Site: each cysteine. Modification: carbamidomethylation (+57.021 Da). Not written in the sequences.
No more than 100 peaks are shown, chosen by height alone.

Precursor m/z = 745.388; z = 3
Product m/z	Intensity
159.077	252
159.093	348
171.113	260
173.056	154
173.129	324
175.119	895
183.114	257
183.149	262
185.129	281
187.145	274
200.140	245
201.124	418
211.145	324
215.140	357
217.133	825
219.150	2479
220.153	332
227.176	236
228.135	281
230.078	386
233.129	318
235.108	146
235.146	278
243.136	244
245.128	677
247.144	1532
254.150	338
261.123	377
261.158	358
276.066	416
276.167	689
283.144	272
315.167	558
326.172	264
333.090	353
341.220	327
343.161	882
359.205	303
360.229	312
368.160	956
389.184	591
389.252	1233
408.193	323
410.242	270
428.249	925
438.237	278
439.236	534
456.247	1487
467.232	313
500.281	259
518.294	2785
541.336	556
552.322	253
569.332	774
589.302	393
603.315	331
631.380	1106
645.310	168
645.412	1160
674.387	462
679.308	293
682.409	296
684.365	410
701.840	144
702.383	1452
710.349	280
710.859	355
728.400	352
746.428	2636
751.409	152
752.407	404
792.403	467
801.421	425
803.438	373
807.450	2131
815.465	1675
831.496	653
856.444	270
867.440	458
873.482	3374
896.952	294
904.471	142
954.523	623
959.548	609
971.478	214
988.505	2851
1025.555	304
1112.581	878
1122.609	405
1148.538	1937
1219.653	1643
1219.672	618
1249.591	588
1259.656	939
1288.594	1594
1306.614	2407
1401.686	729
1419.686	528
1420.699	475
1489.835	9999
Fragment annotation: 159.08 (int(GT)) | 171.11 (int(GL)) | 173.06 (int(N(+0.98)G)) | 175.12 (y1) | 187.15 (int(IT-CO)) | 200.14 (int(NI-CO)) | 215.14 (int(IT)) | 219.15 (a2) | 220.15 (a2 iso1) | 227.18 (int(LI)) | 228.14 (int(NI)) | 230.08 (int(N(+0.98)GG)) | 243.14 (int(IE)) | 247.14 (b2) | 276.07 (int(CD)) | 276.17 (y2) | 333.09 (int(CDG)) | 341.22 (int(GGLI)) | 343.16 (int(LN(+0.98)GG)) | 360.23 (b3) | 389.25 (y3) | 500.28 (y4-H2O) | 518.29 (y4) | 589.30 (b6) | 631.38 (y5) | 674.39 (a7) | 684.37 (b7-H2O) | 701.84 (y13-NH3 2+) | 702.38 (b7) | 710.35 (y13 2+) | 728.40 (y6-NH3) | 815.47 (b8) | 856.44 (y8-NH3) | 873.48 (y8) | 971.48 (y9-NH3) | 988.51 (y9) | 1148.54 (y10) | 1249.59 (y11) | 1288.59 (y12-H2O) | 1306.61 (y12) | 1401.69 (b14-NH3) | 1419.69 (y13) | 1420.70 (y13 iso1)
Putative peptide: FVLN(+0.98)GGLIIGTCDGANIEITR
ID confidence: 95%
Mods: deamidation on N4; Formula: C97H160N26O32S; Calculated monoisotopic mass: 2233.1413 Da; Intensity explained: 47%; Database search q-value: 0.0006; From protein: Alpha-1,4 glucan phosphorylase (SMACR_09126, A0A8S8ZGG3); Neutral mass: 2233.142 Da

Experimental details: Sampled organism(s): Sordaria macrospora. The study asks which proteins interact with the putative nucleoporin POM33 in Sordaria macrospora, and whether it anchors the STRIPAK complex. TagRFP-T pulldowns from a POM33-TagRFP-T complemented deletion strain were compared with a free TagRFP-T control strain, with three biological replicates in two independent experiments, followed by label-free quantification. The digesting enzyme was trypsin. Instrument used: Q Exactive HF. The peak lists were processed by MaxQuant, which moves fragments of known charge to their 1+ m/z.